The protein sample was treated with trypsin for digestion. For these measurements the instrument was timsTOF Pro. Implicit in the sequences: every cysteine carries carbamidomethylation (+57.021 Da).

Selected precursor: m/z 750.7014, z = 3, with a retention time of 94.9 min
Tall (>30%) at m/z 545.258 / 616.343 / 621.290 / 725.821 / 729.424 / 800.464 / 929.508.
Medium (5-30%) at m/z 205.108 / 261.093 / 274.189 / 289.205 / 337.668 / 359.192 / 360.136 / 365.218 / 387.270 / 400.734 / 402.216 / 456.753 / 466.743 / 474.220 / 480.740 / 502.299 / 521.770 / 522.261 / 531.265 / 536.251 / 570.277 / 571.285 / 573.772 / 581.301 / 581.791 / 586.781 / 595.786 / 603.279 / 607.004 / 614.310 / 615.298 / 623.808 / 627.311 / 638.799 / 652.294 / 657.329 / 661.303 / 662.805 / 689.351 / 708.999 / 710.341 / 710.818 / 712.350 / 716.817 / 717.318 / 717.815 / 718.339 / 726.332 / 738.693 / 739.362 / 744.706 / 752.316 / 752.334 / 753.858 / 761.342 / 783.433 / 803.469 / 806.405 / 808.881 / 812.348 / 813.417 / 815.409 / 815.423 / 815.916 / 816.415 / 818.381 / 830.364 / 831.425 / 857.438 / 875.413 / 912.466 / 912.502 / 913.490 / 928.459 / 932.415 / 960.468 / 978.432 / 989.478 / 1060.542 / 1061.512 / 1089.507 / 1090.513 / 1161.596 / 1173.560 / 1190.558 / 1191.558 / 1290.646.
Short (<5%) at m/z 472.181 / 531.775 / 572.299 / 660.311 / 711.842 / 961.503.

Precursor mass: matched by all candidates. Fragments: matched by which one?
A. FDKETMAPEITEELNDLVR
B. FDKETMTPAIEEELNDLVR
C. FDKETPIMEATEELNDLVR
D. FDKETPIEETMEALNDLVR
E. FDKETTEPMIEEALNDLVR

Choice D, FDKETPIEETMEALNDLVR.

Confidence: 99%
Assignments:
| m/z | ion |
|---|---|
| 274.189 | y2 |
| 387.270 | y3 |
| 502.299 | y4 |
| 616.343 | y5 |
| 729.424 | y6 |
| 365.218 | y6^2 |
| 800.464 | y7 |
| 400.734 | y7^2 |
| 929.508 | y8 |
| 1060.542 | y9 |
| 1161.596 | y10 |
| 581.301 | y10^2 |
| 1290.646 | y11 |
| 710.341 | y12^2 |
| 815.409 | y14^2 |
| 621.290 | b5 |
| 718.339 | b6 |
| 831.425 | b7 |
| 960.468 | b8 |
| 480.740 | b8^2 |
| 1089.507 | b9 |
| 545.258 | b9^2 |
| 1190.558 | b10 |
| 595.786 | b10^2 |
| 661.303 | b11^2 |
| 725.821 | b12^2 |
| 761.342 | b13^2 |
| 932.415 | b16^2 |
| 783.433 | y7-NH3 |
| 912.466 | y8-NH3 |
| 521.770 | y9-H2O^2 |
| 522.261 | y9-NH3^2 |
| 572.299 | y10-H2O^2 |
| 806.405 | y14-H2O^2 |
| 857.438 | y15-NH3^2 |
| 603.279 | b5-H2O |
| 813.417 | b7-H2O |
| 536.251 | b9-H2O^2 |
| 586.781 | b10-H2O^2 |
| 652.294 | b11-H2O^2 |
| 716.817 | b12-H2O^2 |
| 717.318 | b12-NH3^2 |
| 752.334 | b13-H2O^2 |
| 808.881 | b14-H2O^2 |
| 1061.512 | a9 |
| 744.706 | p-H2O^3 |
| 261.093 | internal-ME |
| 359.192 | internal-KET |
| 474.220 | internal-DKET |
| 570.277 | internal-PIEET |
| 717.815 | b12-NH3^2 isotope |
| 815.916 | y14^2 isotope |
| 1191.558 | b10 isotope |